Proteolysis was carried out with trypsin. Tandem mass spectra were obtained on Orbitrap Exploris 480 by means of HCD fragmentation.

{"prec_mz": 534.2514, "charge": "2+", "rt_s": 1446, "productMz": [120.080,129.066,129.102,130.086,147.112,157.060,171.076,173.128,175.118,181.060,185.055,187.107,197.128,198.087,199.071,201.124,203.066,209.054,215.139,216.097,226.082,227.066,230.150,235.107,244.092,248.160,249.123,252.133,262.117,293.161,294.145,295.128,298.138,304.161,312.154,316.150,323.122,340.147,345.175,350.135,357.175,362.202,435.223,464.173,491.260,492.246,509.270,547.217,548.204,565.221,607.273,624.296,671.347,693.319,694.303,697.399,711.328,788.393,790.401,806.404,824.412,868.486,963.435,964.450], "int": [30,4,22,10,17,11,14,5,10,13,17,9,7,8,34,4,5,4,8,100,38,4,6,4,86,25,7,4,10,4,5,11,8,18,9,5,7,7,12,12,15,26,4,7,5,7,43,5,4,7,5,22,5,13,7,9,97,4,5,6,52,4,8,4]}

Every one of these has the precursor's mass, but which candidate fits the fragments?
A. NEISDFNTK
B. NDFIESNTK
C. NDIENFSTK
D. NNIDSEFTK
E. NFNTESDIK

A, peptide NEISDFNTK. b and y ion matches: 9 for A, 3 for B, 2 for C, 2 for D and 3 for E.

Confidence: 99%
Fragment assignments: {"216.097": "a2", "711.328": "y6", "244.092": "b2", "824.412": "y7", "509.270": "y4", "226.082": "b2-H2O", "120.080": "immonium F", "362.202": "y3", "248.160": "y2", "129.102": "y1-H2O", "624.296": "y5", "185.055": "internal SD-H2O", "147.112": "y1", "357.175": "b3", "693.319": "y6-H2O", "345.175": "y3-NH3", "350.135": "internal SDF", "130.086": "y1-NH3", "262.117": "internal FN", "298.138": "internal ISD-H2O", "464.173": "internal SDFN", "340.147": "b3-NH3", "694.303": "y6-NH3", "492.246": "y4-NH3", "230.150": "y2-H2O", "806.404": "y7-H2O", "491.260": "y4-H2O", "203.066": "internal SD", "316.150": "internal ISD", "607.273": "y5-NH3", "173.128": "internal IS-CO", "227.066": "b2-NH3", "201.124": "internal IS"}